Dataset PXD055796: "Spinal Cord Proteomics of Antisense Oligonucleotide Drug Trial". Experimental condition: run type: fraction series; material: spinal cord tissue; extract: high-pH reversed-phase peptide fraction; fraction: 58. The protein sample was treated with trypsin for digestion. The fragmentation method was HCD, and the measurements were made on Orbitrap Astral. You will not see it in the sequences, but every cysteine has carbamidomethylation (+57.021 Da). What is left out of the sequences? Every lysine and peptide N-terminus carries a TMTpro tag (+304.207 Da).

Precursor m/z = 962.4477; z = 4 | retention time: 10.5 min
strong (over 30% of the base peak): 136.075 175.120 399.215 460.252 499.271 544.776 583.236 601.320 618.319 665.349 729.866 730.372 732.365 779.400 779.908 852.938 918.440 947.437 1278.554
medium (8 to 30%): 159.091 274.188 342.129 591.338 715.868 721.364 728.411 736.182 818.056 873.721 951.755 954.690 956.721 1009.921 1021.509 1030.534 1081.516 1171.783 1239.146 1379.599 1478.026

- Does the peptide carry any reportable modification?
  Negative.

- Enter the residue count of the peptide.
  The peptide is 31 residues long.

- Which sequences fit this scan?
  {"GTQHSLCIQEVFPEDTGTYTCEAWNSAGEVR": 0.99}

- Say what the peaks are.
  imm. Y at 136.075; imm. W at 159.091; y1 at 175.120; y2 at 274.188; internal PED at 342.129; b5-18(2+) at 399.215; y4 at 460.252; b7(2+) at 544.776; b3 at 591.338; b8(2+) at 601.320; y6 at 618.319; b9(2+) at 665.349; b10-17(2+) at 721.364; b4 at 728.411; b10(2+) at 729.866; b10(2+)+i at 730.372; y7 at 732.365; b11(2+) at 779.400; b12(2+) at 852.938; y8 at 918.440; y11 at 1278.554; y12 at 1379.599

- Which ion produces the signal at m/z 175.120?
  Identity of m/z 175.120: y1 - the last residue (R), charge 1+.

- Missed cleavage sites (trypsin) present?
  None were missed.